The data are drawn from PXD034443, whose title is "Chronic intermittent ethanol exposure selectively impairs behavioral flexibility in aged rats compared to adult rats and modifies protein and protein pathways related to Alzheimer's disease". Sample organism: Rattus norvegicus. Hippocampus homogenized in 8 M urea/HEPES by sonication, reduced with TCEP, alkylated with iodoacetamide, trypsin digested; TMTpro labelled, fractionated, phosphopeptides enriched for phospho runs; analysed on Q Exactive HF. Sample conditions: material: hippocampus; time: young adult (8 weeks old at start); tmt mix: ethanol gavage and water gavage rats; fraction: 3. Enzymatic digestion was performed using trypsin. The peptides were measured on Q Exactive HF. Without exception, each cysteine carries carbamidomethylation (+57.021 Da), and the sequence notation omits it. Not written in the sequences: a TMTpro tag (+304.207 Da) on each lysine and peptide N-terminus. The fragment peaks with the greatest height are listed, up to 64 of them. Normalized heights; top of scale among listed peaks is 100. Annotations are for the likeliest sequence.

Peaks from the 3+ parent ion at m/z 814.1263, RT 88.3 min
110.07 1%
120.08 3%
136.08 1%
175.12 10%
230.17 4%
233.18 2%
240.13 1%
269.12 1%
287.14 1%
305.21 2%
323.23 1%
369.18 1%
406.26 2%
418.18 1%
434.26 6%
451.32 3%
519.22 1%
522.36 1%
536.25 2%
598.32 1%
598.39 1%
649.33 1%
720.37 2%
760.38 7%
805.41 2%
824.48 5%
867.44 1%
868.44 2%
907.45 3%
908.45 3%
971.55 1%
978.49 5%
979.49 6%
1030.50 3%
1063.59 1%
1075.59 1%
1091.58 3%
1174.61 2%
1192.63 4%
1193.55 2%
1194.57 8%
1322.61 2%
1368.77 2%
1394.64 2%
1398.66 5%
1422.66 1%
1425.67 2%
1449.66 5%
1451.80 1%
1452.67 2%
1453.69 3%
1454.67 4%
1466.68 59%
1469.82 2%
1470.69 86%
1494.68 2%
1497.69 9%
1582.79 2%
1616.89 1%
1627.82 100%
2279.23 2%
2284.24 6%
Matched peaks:
immonium F 120.08
cleaved tag 305.21
y2 598.39
y4 824.48
y5 971.55
b6 1368.77
b7-H2O 1451.80
b7 1469.82
b8 1616.89
Likeliest peptide: IKEEMETFPEKF - probable, 90%
Error: +1.2 ppm; Explained intensity: 5%; Bond coverage: 4 of 11; From protein: Proteasome assembly chaperone 4 (Psmg4, F7F2U9); Residues: 138-149; Neutral mass: 2439.357 Da; Stretches of unproven order: I1-E6, P9-E10, K11-F12
Probably mixed in: EYYFAITMER, 2+, precursor 813.91. Ions: y1 175.12, y4 536.25, y5 649.33, y6 720.37, b3 760.38, y7 867.44, b4 907.45, b5 978.49, y8 1030.50, b6 1091.58, b7 1192.63